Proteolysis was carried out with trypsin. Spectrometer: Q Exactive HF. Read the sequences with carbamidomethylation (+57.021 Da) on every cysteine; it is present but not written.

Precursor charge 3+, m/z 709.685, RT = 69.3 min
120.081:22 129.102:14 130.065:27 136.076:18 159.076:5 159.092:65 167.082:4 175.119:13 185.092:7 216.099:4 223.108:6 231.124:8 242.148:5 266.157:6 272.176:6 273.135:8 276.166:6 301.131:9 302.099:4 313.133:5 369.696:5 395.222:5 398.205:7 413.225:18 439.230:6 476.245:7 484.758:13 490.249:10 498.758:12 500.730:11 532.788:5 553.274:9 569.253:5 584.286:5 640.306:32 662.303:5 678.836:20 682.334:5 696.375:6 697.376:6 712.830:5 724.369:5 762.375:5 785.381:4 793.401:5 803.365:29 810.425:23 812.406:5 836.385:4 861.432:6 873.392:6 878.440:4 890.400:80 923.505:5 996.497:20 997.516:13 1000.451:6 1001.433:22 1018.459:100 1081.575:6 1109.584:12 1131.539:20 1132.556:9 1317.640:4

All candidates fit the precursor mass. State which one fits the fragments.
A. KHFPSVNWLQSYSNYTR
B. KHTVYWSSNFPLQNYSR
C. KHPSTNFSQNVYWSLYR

A, sequence KHFPSVNWLQSYSNYTR.

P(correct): 0.99
Peak identities:
- immonium F, 120.081
- immonium Y, 136.076
- immonium W, 159.092
- int(PS-H2O), 167.082
- y1+, 175.119
- int(PS), 185.092
- int(QS), 216.099
- int(LQ), 242.148
- b2+, 266.157
- int(NW-CO), 273.135
- y2+, 276.166
- int(NW), 301.131
- b3-H2O+, 395.222
- int(PSVN), 398.205
- b3+, 413.225
- y3+, 439.230
- b8-NH3++, 490.249
- b8++, 498.758
- y8-H2O++, 500.730
- y4+, 553.274
- int(PSVNW), 584.286
- y5+, 640.306
- b6+, 696.375
- b7-NH3+, 793.401
- y6+, 803.365
- b7+, 810.425
- b14-NH3++, 836.385
- y7+, 890.400
- b8+, 996.497
- y8-H2O+, 1000.451
- y8-NH3+, 1001.433
- y8+, 1018.459
- b9+, 1109.584
- y9+, 1131.539
- y10+, 1317.640